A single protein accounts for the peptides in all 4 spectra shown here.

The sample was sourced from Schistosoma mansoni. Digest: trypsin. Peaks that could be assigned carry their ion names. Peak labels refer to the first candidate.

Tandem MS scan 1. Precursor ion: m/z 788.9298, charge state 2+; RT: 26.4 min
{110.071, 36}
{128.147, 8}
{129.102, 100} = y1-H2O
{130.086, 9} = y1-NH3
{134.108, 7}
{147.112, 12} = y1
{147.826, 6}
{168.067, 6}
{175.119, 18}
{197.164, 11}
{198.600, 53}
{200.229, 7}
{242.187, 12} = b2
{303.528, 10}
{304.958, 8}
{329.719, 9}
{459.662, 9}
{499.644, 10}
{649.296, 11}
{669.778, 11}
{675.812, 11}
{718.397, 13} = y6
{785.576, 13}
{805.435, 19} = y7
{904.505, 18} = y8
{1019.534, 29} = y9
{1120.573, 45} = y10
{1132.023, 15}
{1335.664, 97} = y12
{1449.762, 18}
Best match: KLSQTDVSC(+57.02)AALRK, 99%

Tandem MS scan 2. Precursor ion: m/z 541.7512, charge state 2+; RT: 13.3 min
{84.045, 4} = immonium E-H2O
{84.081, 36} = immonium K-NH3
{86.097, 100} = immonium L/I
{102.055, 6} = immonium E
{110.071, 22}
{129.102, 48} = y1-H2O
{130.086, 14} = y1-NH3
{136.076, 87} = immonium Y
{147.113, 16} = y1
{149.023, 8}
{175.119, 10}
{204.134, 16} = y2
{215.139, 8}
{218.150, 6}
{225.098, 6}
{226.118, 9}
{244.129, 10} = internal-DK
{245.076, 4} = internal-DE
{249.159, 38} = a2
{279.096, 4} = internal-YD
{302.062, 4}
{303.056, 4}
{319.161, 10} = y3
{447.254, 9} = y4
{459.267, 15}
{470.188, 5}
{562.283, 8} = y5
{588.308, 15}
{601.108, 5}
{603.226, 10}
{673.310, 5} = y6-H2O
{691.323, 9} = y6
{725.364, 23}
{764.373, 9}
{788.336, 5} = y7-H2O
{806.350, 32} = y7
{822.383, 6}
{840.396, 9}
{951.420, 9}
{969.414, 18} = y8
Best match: LYDEDKDGK, 99%

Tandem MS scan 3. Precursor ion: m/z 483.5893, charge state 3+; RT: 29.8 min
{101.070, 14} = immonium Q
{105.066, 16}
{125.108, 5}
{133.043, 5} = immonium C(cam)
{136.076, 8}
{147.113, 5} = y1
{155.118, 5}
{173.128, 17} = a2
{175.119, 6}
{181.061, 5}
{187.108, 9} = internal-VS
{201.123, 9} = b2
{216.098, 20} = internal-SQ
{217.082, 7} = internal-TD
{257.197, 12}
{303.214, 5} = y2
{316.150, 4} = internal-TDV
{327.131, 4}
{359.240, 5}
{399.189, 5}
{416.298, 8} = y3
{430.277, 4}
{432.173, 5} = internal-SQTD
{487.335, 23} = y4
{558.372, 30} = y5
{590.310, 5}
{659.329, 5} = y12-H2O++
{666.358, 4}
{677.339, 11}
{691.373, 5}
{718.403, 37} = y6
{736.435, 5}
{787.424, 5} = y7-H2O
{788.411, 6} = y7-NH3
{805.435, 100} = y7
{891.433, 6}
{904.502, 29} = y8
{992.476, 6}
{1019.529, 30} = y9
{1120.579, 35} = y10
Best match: LSQTDVSC(+57.02)AALRK, 99%

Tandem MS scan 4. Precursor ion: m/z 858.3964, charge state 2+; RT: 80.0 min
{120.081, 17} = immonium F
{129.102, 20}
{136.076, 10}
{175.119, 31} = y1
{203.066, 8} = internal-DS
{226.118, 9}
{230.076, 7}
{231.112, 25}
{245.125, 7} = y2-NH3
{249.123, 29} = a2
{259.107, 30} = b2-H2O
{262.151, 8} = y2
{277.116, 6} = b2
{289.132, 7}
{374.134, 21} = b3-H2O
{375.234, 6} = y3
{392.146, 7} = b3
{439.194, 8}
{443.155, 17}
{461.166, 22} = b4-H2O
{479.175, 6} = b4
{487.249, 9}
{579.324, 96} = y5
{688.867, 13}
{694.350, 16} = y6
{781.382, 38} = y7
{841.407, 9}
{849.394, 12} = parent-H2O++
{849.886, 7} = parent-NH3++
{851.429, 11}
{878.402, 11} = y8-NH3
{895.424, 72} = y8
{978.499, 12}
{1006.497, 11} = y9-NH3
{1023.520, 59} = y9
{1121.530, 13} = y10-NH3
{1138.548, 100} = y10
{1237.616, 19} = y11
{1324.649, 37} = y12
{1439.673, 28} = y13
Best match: EFDSVDKNSDGFLSR, 99%

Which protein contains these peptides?
16 kDa calcium-binding protein (A0A5K4F4R6).

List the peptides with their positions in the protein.
EFDSVDKNSDGFLSR (10-24), LYDEDKDGK (47-55), KLSQTDVSCAALRK (68-81), LSQTDVSCAALRK (69-81).

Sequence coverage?
Residues covered: 38; residues in the protein: 143; coverage: 27%.